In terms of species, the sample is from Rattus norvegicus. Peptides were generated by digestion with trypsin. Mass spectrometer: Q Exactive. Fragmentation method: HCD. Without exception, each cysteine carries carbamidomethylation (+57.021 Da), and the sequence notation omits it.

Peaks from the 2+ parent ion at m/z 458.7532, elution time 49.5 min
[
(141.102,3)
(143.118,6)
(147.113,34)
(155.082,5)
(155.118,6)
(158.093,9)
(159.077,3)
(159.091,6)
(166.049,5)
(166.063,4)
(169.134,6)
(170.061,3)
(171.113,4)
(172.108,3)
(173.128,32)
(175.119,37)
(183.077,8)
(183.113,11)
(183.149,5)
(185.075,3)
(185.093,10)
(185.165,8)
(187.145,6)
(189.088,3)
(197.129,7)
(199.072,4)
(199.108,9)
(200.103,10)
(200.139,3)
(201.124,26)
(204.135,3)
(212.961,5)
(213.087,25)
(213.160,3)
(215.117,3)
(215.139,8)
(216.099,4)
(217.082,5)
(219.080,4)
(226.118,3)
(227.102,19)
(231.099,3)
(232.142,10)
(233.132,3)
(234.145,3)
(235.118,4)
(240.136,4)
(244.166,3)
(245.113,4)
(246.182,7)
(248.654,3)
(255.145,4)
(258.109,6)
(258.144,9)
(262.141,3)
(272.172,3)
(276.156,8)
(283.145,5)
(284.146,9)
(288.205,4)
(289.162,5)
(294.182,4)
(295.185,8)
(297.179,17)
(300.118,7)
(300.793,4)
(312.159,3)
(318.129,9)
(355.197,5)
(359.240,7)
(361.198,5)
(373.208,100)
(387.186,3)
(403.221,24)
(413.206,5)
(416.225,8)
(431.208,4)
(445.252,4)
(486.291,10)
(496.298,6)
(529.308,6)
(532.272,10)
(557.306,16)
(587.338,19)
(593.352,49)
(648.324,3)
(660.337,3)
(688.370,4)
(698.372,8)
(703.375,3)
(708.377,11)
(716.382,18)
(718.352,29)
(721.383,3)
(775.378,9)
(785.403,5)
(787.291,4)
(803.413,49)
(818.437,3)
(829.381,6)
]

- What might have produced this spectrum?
  LSETLPEK, firm, 99%

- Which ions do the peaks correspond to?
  {"147.113": "y1", "173.128": "a2", "183.113": "b2-H2O", "201.124": "b2", "258.144": "y2-H2O", "276.156": "y2", "300.118": "internal-SET-H2O", "312.159": "b3-H2O", "318.129": "internal-SET", "355.197": "y3-H2O", "373.208": "y3", "413.206": "b4-H2O", "486.291": "y4", "587.338": "y5", "698.372": "y6-H2O", "716.382": "y6", "785.403": "y7-H2O", "803.413": "y7"}
Likely interfering peptide: AADMLSGPR, charge 2, m/z 459.23; its peaks: y1 175.119, b3 258.109, y2 272.172, y4 416.225, y5 529.308, y7 775.378